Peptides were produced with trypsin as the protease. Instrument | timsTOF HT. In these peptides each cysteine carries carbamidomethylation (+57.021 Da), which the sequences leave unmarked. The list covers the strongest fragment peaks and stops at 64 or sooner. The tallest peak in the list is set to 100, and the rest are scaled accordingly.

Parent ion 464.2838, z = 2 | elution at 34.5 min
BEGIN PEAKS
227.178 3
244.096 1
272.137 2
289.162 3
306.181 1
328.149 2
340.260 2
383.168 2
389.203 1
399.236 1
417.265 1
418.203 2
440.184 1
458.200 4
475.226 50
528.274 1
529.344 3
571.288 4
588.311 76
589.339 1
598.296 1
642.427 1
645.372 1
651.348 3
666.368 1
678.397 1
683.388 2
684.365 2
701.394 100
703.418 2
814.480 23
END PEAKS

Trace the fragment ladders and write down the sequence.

The precursor appears at m/z 464.2838 with charge 2+; its neutral mass is 926.553 Da.

y-ion series, C-terminus onward, starting at 19.018 (water plus a proton):
y ion 289.162: +270.144 = a gap consistent with N + R
y ion 418.203: +129.041 = E
y ion 475.226: +57.023 = G
y ion 588.311: +113.085 = L/I
y ion 701.394: +113.083 = L/I
y ion 814.480: +113.086 = L/I
Last y ion to MH+: 113.08 = L/I

Beginning at a proton (1.007), read the b ions from the N-terminus:
b2 227.178: +226.171 = possibly L/I + L/I
b3 340.260: +113.082 = L/I

So far the sequence reads LLLLGE<270.144>, with masses in place of the unread parts. Each L may be isoleucine.

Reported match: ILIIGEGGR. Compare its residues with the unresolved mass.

GGR accounts for the 270.144 gap (calc. 270.144).
The peptide's calculated mass is 926.555 Da.

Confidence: 99%
Labelled peaks: y3 (289.162), y4 (418.203), y5 (475.226), y6 (588.311), y7 (701.394), y8 (814.480), b2 (227.178), b3 (340.260), y3-NH3 (272.137), y5-NH3 (458.200), y6-NH3 (571.288), y7-H2O (683.388), y7-NH3 (684.365)